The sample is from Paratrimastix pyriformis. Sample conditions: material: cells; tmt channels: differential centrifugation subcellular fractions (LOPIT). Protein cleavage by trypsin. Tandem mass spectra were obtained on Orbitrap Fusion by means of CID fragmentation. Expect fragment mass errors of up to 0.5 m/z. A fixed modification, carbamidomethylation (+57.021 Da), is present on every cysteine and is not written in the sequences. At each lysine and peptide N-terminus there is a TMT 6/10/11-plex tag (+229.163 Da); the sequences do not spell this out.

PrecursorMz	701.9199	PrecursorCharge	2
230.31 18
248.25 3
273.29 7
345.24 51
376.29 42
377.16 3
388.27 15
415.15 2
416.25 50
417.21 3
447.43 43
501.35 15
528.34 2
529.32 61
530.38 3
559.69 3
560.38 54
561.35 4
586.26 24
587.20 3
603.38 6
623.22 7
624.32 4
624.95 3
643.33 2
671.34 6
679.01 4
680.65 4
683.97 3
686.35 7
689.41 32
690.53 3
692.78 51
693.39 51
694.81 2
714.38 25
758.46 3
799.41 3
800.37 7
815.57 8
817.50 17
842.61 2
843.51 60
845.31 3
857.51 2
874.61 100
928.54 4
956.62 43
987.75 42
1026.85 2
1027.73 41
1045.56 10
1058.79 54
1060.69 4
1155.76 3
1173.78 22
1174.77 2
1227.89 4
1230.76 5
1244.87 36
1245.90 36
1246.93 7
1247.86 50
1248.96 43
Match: DALGQELAK - 0.99
PTMs: only the fixed ones
Precursor mass error: +1.4 ppm
Explained intensity: 70%
Cleavages seen: 8 of 8
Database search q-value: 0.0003
Protein: E3 ubiquitin-protein ligase HECTD1 (PAPYR_9172, A0ABQ8UEP8)
Protein positions: 331-339
Taxon: Paratrimastix pyriformis
Neutral mass: 1401.825 Da
Order taken from the database: none
Assignments: b1 345.24 | y1 376.29 | y1 M+1 377.16 | a2 388.27 | b2 416.25 | b2 M+1 417.21 | y2 447.43 | a3 501.35 | b3 529.32 | b3 M+1 530.38 | y3 560.38 | y3 M+1 561.35 | b4 586.26 | b4 M+1 587.20 | y4-H2O 671.34 | y4 689.41 | y4 M+1 690.53 | p-H2O++ 692.78 | b5 714.38 | y5-H2O 799.41 | a6 815.57 | y5 817.50 | b6 843.51 | y6-NH3 857.51 | y6 874.61 | a7 928.54 | b7 956.62 | y7 987.75 | b8 1027.73 | y8 1058.79